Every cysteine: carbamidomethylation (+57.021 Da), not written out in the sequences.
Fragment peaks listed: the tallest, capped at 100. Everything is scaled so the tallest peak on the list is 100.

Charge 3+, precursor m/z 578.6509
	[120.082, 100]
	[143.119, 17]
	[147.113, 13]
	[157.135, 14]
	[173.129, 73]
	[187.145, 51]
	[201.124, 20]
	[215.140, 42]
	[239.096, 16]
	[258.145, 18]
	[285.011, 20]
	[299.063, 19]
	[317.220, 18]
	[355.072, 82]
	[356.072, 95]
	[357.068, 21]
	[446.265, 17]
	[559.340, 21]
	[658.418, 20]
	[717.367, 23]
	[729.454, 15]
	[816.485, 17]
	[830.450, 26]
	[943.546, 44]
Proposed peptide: SLGLGDLDFSAVIEAVK 0.99
Precursor error: +3.5 ppm; Intensity explained: 41%; Cleavages seen: 9 of 16; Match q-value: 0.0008; Order not shown by the fragments: S1-L2, L4-F9, A15-V16
Explained peaks:
- immonium F, 120.082
- y1+, 147.113
- a2+, 173.129
- b2+, 201.124
- b3+, 258.145
- y3+, 317.220
- y4+, 446.265
- y5+, 559.340
- y6+, 658.418
- y7+, 729.454
- y8+, 816.485

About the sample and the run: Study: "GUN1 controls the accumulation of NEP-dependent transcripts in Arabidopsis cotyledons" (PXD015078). The specimen is from Arabidopsis thaliana. Recorded for this sample: strain: Col-0; genotype: wild type; material: seedlings (cotyledons); treatment: none (no lincomycin); time: 6 days after sowing; extract: soluble protein fraction. Enzymatic digestion was performed using trypsin. Note that the instrument was Q Exactive.